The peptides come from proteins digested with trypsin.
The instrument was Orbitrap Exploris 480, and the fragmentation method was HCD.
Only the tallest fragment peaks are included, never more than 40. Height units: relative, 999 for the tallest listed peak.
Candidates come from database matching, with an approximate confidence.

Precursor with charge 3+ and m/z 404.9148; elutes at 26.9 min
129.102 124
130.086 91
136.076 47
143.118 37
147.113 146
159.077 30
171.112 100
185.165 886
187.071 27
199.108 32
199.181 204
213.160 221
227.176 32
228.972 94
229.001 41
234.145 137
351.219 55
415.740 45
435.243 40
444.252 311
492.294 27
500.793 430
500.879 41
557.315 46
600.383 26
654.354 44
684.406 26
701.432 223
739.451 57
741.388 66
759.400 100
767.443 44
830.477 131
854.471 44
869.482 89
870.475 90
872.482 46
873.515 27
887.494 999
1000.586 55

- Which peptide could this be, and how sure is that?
  VIIGETRPLSK
Match confidence: very strong

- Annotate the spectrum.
  y1 = 147.113 | y2 = 234.145 | y5 = 600.383 | y6 = 701.432 | y6 2+ = 351.219 | y7 = 830.477 | y7 2+ = 415.740 | y8 = 887.494 | y8 2+ = 444.252 | y9 = 1000.586 | y9 2+ = 500.793 | b2 = 213.160 | y1-H2O = 129.102 | y1-NH3 = 130.086 | y6-NH3 = 684.406 | y8-H2O = 869.482 | y8-NH3 = 870.475 | y8-H2O 2+ = 435.243 | a2 = 185.165 | internal IG-CO = 143.118 | internal GE-CO = 159.077 | internal IG = 171.112 | internal GE = 187.071 | internal II-CO = 199.181 | internal II = 227.176

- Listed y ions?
  y1, y2, y5, y6, y7, y8 and y9.

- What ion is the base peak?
  m/z 887.494 is due to y8, that is, the last 8 residues (GETRPLSK), charge 1+.

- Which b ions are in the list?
  b2.

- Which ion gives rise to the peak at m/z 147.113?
  The ion y1 accounts for m/z 147.113: the last residue (K), charge 1+.